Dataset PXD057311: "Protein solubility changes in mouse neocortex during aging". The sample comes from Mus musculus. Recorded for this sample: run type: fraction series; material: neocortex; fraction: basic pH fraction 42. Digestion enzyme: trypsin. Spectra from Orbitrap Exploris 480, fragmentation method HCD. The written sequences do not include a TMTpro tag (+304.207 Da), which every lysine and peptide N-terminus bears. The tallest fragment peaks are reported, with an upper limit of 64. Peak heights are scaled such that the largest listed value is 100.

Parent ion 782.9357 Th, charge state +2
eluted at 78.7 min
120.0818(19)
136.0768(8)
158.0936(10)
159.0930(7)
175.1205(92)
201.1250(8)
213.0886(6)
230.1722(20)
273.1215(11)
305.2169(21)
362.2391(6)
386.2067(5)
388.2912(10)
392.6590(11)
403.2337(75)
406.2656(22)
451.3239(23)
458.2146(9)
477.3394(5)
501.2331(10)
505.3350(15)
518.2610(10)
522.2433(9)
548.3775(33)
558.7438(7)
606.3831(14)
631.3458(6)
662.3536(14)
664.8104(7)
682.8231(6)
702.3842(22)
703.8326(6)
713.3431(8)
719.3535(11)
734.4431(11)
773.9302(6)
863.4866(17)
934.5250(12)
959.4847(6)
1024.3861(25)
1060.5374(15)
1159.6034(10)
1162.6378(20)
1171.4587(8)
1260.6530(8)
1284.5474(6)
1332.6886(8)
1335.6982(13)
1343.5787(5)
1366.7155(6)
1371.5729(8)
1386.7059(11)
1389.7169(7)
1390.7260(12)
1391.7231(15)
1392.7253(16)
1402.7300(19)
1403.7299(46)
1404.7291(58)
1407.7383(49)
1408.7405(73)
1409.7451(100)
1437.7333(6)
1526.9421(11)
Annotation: {"158.0936": "y1-NH3", "175.1205": "y1", "273.1215": "y2-NH3", "305.2169": "whole tag", "386.2067": "y3-NH3", "403.2337": "y3", "406.2656": "b1", "477.3394": "a2", "501.2331": "y4-NH3", "505.3350": "b2", "518.2610": "y4", "606.3831": "b3", "631.3458": "y5", "702.3842": "y6", "734.4431": "b4", "773.9302": "precursor-H2O^2", "863.4866": "b5", "934.5250": "b6", "959.4847": "y8", "1060.5374": "y9", "1159.6034": "y10", "1162.6378": "b8"}
Ranking:
* TVTQEALDLDR (0.99)
Elemental formula: C60[13C]7H114N16[15N]2O24 | Mass error: +8.9 ppm | Intensity explained: 36% | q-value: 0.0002 | Source protein: Serine/threonine-protein kinase 11-interacting protein (Stk11ip, Q3TAA7) | Location: 1062-1072 | Precursor neutral mass: 1563.857 Da | Order taken from the database: L9-D10